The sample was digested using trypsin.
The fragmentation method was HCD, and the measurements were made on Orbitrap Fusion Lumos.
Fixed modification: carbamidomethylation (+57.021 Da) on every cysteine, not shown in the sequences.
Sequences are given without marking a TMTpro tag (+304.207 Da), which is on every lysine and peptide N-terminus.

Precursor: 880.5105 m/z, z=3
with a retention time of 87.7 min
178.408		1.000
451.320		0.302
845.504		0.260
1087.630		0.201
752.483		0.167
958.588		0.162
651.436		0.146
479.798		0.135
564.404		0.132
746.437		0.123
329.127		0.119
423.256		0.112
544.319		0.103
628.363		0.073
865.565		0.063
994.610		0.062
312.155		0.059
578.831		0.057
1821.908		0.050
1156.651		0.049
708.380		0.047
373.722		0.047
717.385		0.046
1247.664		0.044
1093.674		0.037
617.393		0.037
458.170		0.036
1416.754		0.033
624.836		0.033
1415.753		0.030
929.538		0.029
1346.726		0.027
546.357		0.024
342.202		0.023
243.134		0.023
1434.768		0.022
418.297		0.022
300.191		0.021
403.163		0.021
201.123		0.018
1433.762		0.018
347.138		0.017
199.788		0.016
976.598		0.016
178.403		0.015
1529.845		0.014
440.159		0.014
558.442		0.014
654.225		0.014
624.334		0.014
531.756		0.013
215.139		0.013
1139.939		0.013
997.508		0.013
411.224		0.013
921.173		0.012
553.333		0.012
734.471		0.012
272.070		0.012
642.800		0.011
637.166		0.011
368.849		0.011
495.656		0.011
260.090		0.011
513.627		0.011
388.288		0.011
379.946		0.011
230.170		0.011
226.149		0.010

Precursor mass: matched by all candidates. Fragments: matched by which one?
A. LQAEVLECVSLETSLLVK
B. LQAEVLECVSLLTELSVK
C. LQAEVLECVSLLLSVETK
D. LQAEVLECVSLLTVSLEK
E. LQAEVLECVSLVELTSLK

E, namely LQAEVLECVSLVELTSLK. Count of matched b and y ions: 12 for A, 12 for B, 12 for C, 12 for D and 17 for E.

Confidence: 0.99
Interpreted peaks:
- 201.123: internal SL
- 215.139: internal LT
- 243.134: internal LE
- 300.191: internal VSL
- 329.127: internal CVS-H2O
- 342.202: internal EVL
- 347.138: internal CVS
- 403.163: internal LEC
- 418.297: b1
- 451.320: y1
- 546.357: b2
- 564.404: y2
- 617.393: b3
- 651.436: y3
- 734.471: y4-H2O
- 746.437: b4
- 752.483: y4
- 845.504: b5
- 865.565: y5
- 958.588: b6
- 976.598: y6-H2O
- 994.610: y6
- 1087.630: b7
- 1093.674: y7
- 1247.664: b8
- 1346.726: b9
- 1415.753: b10-H2O
- 1416.754: b10-H2O isotope
- 1433.762: b10
- 1434.768: b10 isotope